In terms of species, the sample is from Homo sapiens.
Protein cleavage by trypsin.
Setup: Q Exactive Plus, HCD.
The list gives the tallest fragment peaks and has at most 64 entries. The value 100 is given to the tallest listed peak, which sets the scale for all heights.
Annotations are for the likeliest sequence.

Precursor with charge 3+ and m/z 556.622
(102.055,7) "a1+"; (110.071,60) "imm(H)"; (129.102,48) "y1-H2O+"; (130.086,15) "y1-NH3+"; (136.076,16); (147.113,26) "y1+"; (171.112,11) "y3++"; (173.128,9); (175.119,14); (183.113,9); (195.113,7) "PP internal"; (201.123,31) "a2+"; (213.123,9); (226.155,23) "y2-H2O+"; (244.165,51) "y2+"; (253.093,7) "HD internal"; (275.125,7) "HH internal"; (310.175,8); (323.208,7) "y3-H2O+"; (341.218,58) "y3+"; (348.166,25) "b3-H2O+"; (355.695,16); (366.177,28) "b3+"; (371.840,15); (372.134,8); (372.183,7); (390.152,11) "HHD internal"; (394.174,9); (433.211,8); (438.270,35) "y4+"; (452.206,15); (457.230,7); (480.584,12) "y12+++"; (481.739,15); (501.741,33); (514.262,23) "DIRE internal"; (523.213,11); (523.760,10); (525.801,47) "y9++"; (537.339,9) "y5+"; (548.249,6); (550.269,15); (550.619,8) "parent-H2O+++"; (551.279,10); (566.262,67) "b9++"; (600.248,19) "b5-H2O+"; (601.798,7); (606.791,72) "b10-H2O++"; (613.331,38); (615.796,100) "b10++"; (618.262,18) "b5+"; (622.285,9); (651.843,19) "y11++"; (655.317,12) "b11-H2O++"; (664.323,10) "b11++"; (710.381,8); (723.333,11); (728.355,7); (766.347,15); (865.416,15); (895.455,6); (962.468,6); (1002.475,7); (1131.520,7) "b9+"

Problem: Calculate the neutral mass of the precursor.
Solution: 1666.844 Da, calculated as (m/z − 1.00728) × 3.

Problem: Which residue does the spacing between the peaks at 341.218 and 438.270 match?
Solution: Measured gap 97.052 versus residue mass 97.053: a match to proline (P).

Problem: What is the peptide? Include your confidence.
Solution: EVHHDIREDVPPPK
Posterior probability: 99%
Also possible: none found